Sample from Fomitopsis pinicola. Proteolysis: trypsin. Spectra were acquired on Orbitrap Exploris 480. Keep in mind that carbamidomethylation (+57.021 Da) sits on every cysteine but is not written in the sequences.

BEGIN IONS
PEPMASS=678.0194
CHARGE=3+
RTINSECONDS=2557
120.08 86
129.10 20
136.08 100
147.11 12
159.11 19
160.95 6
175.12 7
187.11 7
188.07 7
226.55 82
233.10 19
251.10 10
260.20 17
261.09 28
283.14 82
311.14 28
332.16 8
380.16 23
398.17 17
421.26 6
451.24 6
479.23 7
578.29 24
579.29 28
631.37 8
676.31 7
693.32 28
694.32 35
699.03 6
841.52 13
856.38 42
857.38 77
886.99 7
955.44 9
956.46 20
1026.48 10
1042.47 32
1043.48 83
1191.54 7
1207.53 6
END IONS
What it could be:
  MEVSKEEPFNPIKQDIK (confidence 90%)
Molecular formula: C90H146N22O29S | Calculated mass: 2031.0347 Da | Intensity explained: 22% | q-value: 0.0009 | Source protein: Inorganic pyrophosphatase (FOMPIDRAFT_90256, S8FTS9) | Residues: 60-76 | Precursor neutral mass: 2031.036 Da
Fragment annotation:
immonium F: 120.08
b2+: 261.09
y1-H2O+: 129.10
a2+: 233.10
y2+: 260.20
y7+: 841.52
y1+: 147.11
y5+: 631.37
a3+: 332.16
b10+: 1191.54
y7++: 421.26
Apparently also in the isolation window: FYSVYDTTNSR, 2+, precursor 676.81. Ions: y1+ 175.12, b2+ 311.14, b3+ 398.17, y5+ 578.29, y6+ 693.32, y7+ 856.38